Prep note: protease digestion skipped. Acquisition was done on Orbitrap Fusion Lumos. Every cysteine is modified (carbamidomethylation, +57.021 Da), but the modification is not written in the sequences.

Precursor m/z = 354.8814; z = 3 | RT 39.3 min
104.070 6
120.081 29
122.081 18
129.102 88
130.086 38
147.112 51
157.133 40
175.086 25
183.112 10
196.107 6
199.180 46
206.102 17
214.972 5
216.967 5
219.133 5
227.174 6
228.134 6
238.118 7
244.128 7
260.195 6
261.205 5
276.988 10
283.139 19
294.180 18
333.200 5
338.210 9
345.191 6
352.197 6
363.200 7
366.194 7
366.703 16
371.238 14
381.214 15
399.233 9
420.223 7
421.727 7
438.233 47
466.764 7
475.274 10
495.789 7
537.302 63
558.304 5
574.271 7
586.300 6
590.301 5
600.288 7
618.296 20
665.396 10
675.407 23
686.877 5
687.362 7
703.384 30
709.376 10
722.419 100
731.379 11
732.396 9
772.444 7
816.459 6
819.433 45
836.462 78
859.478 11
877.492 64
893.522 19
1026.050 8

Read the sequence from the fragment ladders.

Converting the precursor at m/z 354.8814 (3+) to neutral mass gives 1061.622 Da.

Stepping through the y ions from the C-terminus, beginning from water plus a proton (19.018):
y1 147.112: +128.094 = K
y2 294.180: +147.068 = F
y3 381.214: +87.034 = S
y4 438.233: +57.019 = G
y5 537.302: +99.069 = V
y6 665.396: +128.094 = K
y7 722.419: +57.023 = G
y8 836.462: +114.043 = N
Interval from the last y ion to the full peptide (MH+): 226.17 = possibly L/I + L/I

So far the sequence reads {226.17}NGKVGSFK, with masses in place of the unread parts.

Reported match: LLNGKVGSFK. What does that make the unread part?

226.17 = LL (calculated 226.168)
Peptide mass: 1061.623 Da (calculated).

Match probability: 99%
Identified fragments: 722.419: y7+ | 129.102: y1-H2O+ | 836.462: y8+ | 537.302: y5+ | 147.112: y1+ | 438.233: y4+ | 199.180: a2+ | 819.433: y8-NH3+ | 130.086: y1-NH3+ | 120.081: immonium F | 294.180: y2+ | 381.214: y3+ | 475.274: y9++ | 665.396: y6+ | 399.233: int. NGKV | 466.764: y9-NH3++ | 420.223: y4-H2O+ | 244.128: int. VGS | 363.200: y3-H2O+ | 228.134: int. LN | 227.174: b2+ | 333.200: y6++